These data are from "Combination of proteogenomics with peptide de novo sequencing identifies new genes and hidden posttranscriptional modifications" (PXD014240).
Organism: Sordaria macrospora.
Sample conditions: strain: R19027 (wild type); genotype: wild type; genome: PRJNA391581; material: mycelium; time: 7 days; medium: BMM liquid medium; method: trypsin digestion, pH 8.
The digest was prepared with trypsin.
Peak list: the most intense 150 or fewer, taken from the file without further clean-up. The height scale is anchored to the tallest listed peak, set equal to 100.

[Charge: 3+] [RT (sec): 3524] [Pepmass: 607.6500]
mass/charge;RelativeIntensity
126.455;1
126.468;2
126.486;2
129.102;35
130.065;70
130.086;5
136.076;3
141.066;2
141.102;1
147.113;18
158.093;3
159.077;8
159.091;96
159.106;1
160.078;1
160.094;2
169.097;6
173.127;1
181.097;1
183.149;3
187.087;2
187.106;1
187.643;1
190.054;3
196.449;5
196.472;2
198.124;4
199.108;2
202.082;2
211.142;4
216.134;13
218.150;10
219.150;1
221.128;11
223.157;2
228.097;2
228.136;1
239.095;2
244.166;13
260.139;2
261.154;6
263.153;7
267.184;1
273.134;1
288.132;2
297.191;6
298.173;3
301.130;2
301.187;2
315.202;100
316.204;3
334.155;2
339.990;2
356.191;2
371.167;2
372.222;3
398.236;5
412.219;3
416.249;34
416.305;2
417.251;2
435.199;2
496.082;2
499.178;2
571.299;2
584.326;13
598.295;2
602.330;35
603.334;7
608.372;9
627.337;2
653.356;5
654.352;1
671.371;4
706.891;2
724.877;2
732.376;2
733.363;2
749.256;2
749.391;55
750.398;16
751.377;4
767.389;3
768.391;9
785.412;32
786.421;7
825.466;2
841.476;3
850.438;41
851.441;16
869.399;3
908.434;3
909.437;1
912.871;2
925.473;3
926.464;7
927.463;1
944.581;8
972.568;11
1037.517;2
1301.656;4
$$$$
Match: GTSKPLSNWTFWTPAK
Confidence: 0.99
Could also be: nothing close
Theoretical neutral mass: 1819.9257 Da; Mass error: +1.3 ppm; Bonds covered: 10 of 15; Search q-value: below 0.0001; Source protein: 5'-nucleotidase (SMACR_07294, A0A8S8ZNS7); Organism: Sordaria macrospora
Peak assignments:
ion	m/z
y1-H2O	129.102
y1-NH3	130.086
b2-H2O	141.066
internal PA-CO	141.102
y1	147.113
b2	159.077
imm. W	159.091
b2 isotope	160.078
imm. W isotope	160.094
internal PA	169.097
internal TP-H2O	181.097
internal PL-CO	183.149
internal SK-H2O	198.124
internal TP	199.108
internal SN	202.082
internal PL	211.142
internal SK	216.134
y2	218.150
b3-H2O	228.097
internal WT-CO	260.139
internal NW-CO	273.134
internal WT	288.132
y3-H2O	297.191
y3-NH3	298.173
internal NW	301.130
y3	315.202
y3 isotope	316.204
internal FW	334.155
b4-H2O	356.191
y4-H2O	398.236
internal PLSN	412.219
y4	416.249
y4 isotope	417.251
internal WTF	435.199
internal PLSNW	598.295
y5	602.330
y5 isotope	603.334
b7-H2O	653.356
b7	671.371
y6-NH3	732.376
y6	749.391
y6 isotope	750.398
b8-NH3	768.391
b8	785.412
b8 isotope	786.421
y7	850.438
y7 isotope	851.441